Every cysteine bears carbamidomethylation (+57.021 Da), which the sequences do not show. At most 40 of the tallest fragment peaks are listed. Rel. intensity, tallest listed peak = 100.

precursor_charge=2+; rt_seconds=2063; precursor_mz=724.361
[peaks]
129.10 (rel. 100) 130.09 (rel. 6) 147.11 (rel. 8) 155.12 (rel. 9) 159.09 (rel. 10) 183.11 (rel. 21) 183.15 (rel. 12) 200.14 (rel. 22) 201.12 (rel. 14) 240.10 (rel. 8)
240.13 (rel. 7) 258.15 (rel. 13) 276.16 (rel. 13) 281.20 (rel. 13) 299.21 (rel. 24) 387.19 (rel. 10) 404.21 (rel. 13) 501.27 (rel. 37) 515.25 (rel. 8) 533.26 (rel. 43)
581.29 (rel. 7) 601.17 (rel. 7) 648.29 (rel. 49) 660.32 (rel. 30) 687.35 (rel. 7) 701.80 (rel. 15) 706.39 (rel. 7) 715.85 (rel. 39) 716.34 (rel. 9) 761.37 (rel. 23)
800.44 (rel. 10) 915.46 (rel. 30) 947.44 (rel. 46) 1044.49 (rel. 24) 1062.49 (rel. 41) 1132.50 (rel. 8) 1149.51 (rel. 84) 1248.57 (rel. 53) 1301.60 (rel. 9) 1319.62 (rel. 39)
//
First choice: KAVSDWIDEQEK
Match probability: 99%
Other candidates: none
Modified residues: none; Intensity explained: 90%; Observed mass: 1446.707 Da; Order not fixed by the main ion series: none
Fragment matches: 129.10 = y1-H2O, 130.09 = y1-NH3, 147.11 = y1, 159.09 = Imm-W, 183.11 = b2-NH3, 200.14 = b2, 258.15 = y2-H2O, 276.16 = y2, 281.20 = b3-H2O, 299.21 = b3, 387.19 = y3-NH3, 404.21 = y3, 501.27 = b5, 515.25 = y4-H2O, 533.26 = y4, 648.29 = y5, 660.32 = y11^2, 687.35 = b6, 715.85 = precursor-NH3^2, 761.37 = y6, 800.44 = b7, 915.46 = b8, 947.44 = y7, 1044.49 = b9, 1062.49 = y8, 1132.50 = y9-NH3, 1149.51 = y9, 1248.57 = y10, 1301.60 = b11, 1319.62 = y11

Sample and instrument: Sample: Homo sapiens. Dissociation method: HCD.